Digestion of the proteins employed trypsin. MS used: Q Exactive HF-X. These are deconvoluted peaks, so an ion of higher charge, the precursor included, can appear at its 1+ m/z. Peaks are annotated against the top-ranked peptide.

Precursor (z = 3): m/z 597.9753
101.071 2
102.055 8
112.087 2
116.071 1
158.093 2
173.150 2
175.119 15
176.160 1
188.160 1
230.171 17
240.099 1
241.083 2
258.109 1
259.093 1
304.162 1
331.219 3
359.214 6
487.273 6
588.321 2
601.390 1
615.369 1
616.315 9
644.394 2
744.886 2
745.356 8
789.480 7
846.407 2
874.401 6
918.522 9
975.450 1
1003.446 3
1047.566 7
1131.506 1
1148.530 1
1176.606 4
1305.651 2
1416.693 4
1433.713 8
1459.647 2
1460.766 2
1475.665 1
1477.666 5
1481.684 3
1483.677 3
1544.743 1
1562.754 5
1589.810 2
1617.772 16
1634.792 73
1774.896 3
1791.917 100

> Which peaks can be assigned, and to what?
- prec, 1791.917
- tag ion, 230.171
- y1, 175.119
- b3, 616.315
- y5, 918.522
- b4, 745.356
- imm E, 102.055
- y9, 1433.713
- y4, 789.480
- y6, 1047.566
- b5, 874.401
- b1, 359.214
- b2, 487.273
- y9-17, 1416.693
- y7, 1176.606
- b6, 1003.446
- y8, 1305.651
- y3-17, 644.394
- a3, 588.321
- imm Q, 101.071
- imm R-17, 112.087
- a5, 846.407
- y1-17, 158.093
- b8^2+, 744.886
- b7, 1131.506
- y2, 304.162
- internal-EQK(+229.16), 615.369
- a6, 975.450

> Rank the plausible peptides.
(+229.16)-EQEEEEQK(+229.16)ER
Match probability: 99%

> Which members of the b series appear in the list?
b1, b2, b3, b4, b5, b6, b7 and b8.

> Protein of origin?
Apoptotic chromatin condensation inducer in the nucleus (ACIN1, Q9UKV3), residues 1254 to 1263.

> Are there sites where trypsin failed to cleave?
The missed-cleavage count is 1, with no cut after K8.

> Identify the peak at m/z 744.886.
That peak, m/z 744.886, is b8^2+: the first 8 residues (EQEEEEQK), charge 2+.